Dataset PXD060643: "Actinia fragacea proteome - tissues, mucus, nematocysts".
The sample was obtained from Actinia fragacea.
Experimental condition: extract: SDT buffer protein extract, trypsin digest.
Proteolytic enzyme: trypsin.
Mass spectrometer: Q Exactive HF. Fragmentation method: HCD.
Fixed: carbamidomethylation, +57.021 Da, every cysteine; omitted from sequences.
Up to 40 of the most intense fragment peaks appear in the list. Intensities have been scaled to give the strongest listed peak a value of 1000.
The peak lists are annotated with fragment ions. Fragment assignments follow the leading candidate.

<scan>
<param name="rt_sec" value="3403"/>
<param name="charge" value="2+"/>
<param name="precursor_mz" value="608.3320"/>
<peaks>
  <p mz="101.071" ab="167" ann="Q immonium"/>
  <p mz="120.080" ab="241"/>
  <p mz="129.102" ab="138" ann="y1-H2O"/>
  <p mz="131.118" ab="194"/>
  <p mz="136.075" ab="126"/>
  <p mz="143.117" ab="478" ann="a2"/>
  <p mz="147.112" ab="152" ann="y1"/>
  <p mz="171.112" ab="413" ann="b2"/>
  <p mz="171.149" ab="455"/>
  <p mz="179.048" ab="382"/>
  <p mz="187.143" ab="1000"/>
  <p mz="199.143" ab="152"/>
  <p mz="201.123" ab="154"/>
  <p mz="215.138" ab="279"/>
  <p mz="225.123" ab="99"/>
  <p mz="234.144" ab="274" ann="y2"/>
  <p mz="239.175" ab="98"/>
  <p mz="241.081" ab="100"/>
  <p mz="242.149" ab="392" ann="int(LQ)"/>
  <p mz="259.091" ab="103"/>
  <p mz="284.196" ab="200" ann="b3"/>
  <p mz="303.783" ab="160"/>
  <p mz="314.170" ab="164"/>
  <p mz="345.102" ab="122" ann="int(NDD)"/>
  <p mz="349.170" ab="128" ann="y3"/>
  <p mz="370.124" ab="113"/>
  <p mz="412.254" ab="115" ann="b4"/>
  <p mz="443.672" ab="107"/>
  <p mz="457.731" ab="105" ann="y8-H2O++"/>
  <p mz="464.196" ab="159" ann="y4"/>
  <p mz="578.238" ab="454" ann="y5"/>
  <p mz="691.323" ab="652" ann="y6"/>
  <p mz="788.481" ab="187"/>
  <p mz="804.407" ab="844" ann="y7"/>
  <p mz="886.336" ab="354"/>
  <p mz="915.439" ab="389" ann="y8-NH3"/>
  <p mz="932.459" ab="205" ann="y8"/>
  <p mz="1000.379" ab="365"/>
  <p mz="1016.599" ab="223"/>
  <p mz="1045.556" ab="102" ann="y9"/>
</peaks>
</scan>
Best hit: GLLQLINDDSK
Match confidence: high
Elemental formula: C52H90N14O19 | Calculated monoisotopic mass: 1214.6507 Da | Mass error: -1.0 ppm | Matched intensity: 52% | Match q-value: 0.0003 | Neutral mass: 1214.649 Da | Residues whose order the peaks leave open: G1-L2